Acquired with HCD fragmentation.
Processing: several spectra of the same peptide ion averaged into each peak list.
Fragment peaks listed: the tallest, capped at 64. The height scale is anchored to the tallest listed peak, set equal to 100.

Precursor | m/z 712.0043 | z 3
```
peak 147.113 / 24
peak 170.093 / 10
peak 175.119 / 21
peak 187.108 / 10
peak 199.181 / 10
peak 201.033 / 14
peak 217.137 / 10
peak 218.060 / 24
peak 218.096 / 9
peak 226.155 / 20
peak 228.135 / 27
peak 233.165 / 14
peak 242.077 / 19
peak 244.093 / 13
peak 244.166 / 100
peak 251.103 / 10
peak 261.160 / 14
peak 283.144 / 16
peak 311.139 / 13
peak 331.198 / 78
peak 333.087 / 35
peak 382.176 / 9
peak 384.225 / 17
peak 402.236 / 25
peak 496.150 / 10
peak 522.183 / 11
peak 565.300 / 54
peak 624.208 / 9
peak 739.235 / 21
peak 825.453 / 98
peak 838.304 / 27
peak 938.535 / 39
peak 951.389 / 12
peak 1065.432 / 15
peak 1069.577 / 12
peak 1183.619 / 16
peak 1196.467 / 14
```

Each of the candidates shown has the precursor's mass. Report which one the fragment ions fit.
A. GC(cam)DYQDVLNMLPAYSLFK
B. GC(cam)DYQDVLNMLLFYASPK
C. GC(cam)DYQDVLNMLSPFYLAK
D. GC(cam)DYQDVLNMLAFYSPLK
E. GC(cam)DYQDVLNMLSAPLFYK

Final answer: B, GC(cam)DYQDVLNMLLFYASPK. b and y ions with a match: 14 for A, 18 for B, 14 for C, 14 for D and 14 for E.

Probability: 99%
Fragment ions: 147.113 y1; 218.060 b2; 226.155 y2-H2O; 228.135 int(LN); 233.165 int(LF-CO); 244.093 int(QD); 244.166 y2; 261.160 int(LF); 283.144 int(FY-CO); 311.139 int(FY); 331.198 y3; 333.087 b3; 382.176 int(FYA); 384.225 y4-H2O; 402.236 y4; 496.150 b4; 522.183 int(DYQD); 565.300 y5; 624.208 b5; 739.235 b6; 825.453 y7; 838.304 b7; 938.535 y8; 951.389 b8; 1065.432 b9; 1069.577 y9; 1183.619 y10; 1196.467 b10